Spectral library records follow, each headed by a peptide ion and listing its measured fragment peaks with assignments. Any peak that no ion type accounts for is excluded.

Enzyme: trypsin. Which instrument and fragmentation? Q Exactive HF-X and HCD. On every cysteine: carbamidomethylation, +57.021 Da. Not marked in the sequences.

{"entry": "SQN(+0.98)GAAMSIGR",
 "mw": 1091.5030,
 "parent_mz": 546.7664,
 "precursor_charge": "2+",
 "ms2": [[101.072,15,"immonium Q"],[145.063,11,"internal N(+0.98)G-28"],[158.094,10,"y1-17"],[173.058,21,"internal N(+0.98)G"],[175.122,48,"y1"],[188.106,42,"a2"],[198.090,45,"b2-18"],[199.074,101,"b2-17"],[215.116,19,"y2-17"],[216.101,436,"b2"],[232.143,90,"y2"],[244.096,70,"internal QN(+0.98)"],[313.120,21,"b3-18"],[314.102,59,"b3-17"],[315.135,21,"internal N(+0.98)GAA"],[331.129,87,"b3"],[345.229,42,"y3"],[371.125,26,"b4-17"],[388.152,16,"b4"],[415.237,11,"y4-17"],[432.262,176,"y4"],[441.179,19,"b5-18"],[442.164,18,"b5-17"],[494.246,56,"y10-18^2+"],[512.217,18,"b6-18"],[538.255,17,"prec-17^2+"],[563.305,226,"y5"],[634.343,383,"y6"],[705.382,133,"y7"],[762.403,381,"y8"],[877.431,1000,"y9"],[988.459,84,"y10-17"]]}
Confidence in the match: confident, 99%

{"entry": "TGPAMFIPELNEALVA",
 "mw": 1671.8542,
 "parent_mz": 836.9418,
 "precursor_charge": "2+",
 "ms2": [[102.056,110,"immonium E"],[120.083,107,"immonium F"],[189.126,350,"y2"],[315.134,105,"internal NEA"],[327.170,149,"b4"],[340.189,96,"internal IPE"],[428.221,81,"internal LNEA"],[440.201,109,"b5-18"],[454.236,196,"internal PELN"],[458.211,193,"b5"],[583.280,677,"internal PELNE"],[587.269,158,"b6-18"],[605.283,396,"b6"],[654.319,348,"internal PELNEA"],[690.372,146,"a7"],[700.354,164,"b7-18"],[718.368,1000,"b7"],[1057.544,163,"b10"],[1171.585,106,"b11"],[1354.659,95,"b13-17"],[1371.661,248,"b13"]]}
Confidence in the match: confident, 99%